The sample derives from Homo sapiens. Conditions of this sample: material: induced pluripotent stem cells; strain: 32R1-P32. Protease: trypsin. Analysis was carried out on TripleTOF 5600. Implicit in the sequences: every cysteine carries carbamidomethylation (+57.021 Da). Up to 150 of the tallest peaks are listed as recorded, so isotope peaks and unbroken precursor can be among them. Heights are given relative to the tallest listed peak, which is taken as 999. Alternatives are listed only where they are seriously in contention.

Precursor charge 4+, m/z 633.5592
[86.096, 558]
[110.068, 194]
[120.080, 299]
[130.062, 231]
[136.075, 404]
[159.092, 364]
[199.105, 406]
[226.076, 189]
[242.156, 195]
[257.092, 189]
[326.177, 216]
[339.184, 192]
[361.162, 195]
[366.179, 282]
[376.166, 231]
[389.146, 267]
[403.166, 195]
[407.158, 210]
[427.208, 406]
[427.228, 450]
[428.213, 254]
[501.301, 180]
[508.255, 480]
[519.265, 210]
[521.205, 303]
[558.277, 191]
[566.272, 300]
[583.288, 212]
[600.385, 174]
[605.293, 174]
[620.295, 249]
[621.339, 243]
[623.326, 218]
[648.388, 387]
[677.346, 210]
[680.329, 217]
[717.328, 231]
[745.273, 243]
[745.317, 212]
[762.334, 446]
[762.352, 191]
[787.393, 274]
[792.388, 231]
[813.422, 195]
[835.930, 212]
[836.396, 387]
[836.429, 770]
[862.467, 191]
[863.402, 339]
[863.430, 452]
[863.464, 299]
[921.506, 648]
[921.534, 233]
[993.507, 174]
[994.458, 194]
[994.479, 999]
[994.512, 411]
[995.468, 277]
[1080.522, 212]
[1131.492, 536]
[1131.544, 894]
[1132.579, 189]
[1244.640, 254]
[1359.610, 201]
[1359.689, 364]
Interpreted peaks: imm. L/I at 86.096, imm. F at 120.080, imm. Y at 136.075, int. DIH at 366.179, int. YEN-H2O at 389.146, int. YEN at 407.158, y4 at 508.255, b5 at 519.265, y9++ at 566.272, y21++++ at 605.293, y5 at 621.339, y11++ at 680.329, b7-NH3 at 745.317, b7 at 762.334, y13++ at 787.393, y14++ at 835.930, y7 at 863.430, y8 at 994.479, y9 at 1131.544, y10 at 1244.640
Suggested sequence: IQGGYENVPTIDIHMNQIGFER
Probability correct: 99%
Mods: none
Molecular formula: C111H171N31O35S
Backbone bonds with an ion: 12 of 21
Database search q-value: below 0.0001
Organism: Homo sapiens